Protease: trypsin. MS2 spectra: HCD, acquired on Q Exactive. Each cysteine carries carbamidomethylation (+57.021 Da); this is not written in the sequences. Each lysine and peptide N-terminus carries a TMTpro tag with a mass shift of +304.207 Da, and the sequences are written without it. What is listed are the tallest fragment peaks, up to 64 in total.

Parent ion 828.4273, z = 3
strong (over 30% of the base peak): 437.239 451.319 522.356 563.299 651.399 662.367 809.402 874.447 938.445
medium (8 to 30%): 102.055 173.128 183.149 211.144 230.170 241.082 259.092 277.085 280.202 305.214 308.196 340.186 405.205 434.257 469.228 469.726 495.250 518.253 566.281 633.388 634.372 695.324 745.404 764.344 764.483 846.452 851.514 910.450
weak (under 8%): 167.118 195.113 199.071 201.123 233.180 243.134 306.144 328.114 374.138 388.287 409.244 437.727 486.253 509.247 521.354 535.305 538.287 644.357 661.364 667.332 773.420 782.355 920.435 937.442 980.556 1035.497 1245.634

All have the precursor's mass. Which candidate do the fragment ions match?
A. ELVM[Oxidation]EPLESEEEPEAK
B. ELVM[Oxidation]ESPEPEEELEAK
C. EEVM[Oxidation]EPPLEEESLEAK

The answer is C.

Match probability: 99%
What each peak is: imm(E) (102.055) | internal PP-CO (167.118) | internal SL-CO (173.128) | internal PL-CO (183.149) | internal PP (195.113) | internal SL (201.123) | internal PL (211.144) | internal EE-H2O (241.082) | internal LE (243.134) | internal EE (259.092) | internal M[Oxidation]E (277.085) | whole tag (305.214) | internal PPL (308.196) | internal PLE (340.186) | internal M[Oxidation]EP (374.138) | b1 (434.257) | internal EPPL (437.239) | y1 (451.319) | internal PLEE (469.228) | y2 (522.356) | a2 (535.305) | b2 (563.299) | internal PPLEE (566.281) | y3-H2O (633.388) | a3 (634.372) | b3-H2O (644.357) | y3 (651.399) | b3 (662.367) | internal PPLEEE (695.324) | b4-CH4SO (745.404) | y4 (764.483) | y11^2 (773.420) | b4 (809.402) | y5 (851.514) | b5-CH4SO (874.447) | a5 (910.450) | b5-H2O (920.435) | b5 (938.445) | y6 (980.556) | b6 (1035.497) | b8 (1245.634)